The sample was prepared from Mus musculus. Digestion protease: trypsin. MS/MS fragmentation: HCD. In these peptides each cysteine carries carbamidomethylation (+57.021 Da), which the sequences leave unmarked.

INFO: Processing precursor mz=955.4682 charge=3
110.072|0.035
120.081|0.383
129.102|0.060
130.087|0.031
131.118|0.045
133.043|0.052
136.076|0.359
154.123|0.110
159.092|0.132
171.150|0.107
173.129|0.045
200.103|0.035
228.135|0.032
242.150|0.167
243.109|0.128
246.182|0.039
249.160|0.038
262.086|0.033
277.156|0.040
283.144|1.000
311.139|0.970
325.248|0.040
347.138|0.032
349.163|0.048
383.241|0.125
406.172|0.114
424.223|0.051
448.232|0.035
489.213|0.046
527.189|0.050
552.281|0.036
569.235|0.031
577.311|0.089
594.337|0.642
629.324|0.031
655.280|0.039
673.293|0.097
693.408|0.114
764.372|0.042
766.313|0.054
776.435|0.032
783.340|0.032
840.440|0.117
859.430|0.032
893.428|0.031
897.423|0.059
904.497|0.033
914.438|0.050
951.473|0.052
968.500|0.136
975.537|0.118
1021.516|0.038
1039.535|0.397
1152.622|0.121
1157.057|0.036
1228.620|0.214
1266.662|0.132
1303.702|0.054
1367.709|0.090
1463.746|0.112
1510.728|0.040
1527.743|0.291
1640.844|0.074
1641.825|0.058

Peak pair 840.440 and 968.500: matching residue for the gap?
The residue mass of glutamine (Q) is 128.059, which matches the gap of 128.060.

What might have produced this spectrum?
1) FYIQGGDWGSLICTNIAQM(ox)VPNHVK 99%

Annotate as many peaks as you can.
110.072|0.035 immonium H
120.081|0.383 immonium F
129.102|0.060 y1-H2O
130.087|0.031 y1-NH3
131.118|0.045 unassigned
133.043|0.052 immonium C(cam)
136.076|0.359 immonium Y
154.123|0.110 unassigned
159.092|0.132 immonium W
171.150|0.107 unassigned
173.129|0.045 unassigned
200.103|0.035 internal AQ
228.135|0.032 internal NI
242.150|0.167 internal IQ
243.109|0.128 internal QGG
246.182|0.039 y2
249.160|0.038 internal YI-CO
262.086|0.033 internal CT
277.156|0.040 internal YI
283.144|1.000 a2
311.139|0.970 b2
325.248|0.040 unassigned
347.138|0.032 internal AQM(ox)
349.163|0.048 internal PNH
383.241|0.125 y3
406.172|0.114 unassigned
424.223|0.051 b3
448.232|0.035 internal VPNH
489.213|0.046 internal ICTN
527.189|0.050 unassigned
552.281|0.036 b4
569.235|0.031 unassigned
577.311|0.089 y5-NH3
594.337|0.642 y5
629.324|0.031 unassigned
655.280|0.039 unassigned
673.293|0.097 unassigned
693.408|0.114 y6
764.372|0.042 y13²⁺
766.313|0.054 unassigned
776.435|0.032 unassigned
783.340|0.032 unassigned
840.440|0.117 y7
859.430|0.032 unassigned
893.428|0.031 unassigned
897.423|0.059 unassigned
904.497|0.033 y8-CH4SO
914.438|0.050 unassigned
951.473|0.052 y8-NH3
968.500|0.136 y8
975.537|0.118 y9-CH4SO
1021.516|0.038 unassigned
1039.535|0.397 y9
1152.622|0.121 y10
1157.057|0.036 y21²⁺
1228.620|0.214 unassigned
1266.662|0.132 y11
1303.702|0.054 unassigned
1367.709|0.090 y12
1463.746|0.112 y13-CH4SO
1510.728|0.040 y13-NH3
1527.743|0.291 y13
1640.844|0.074 unassigned
1641.825|0.058 unassigned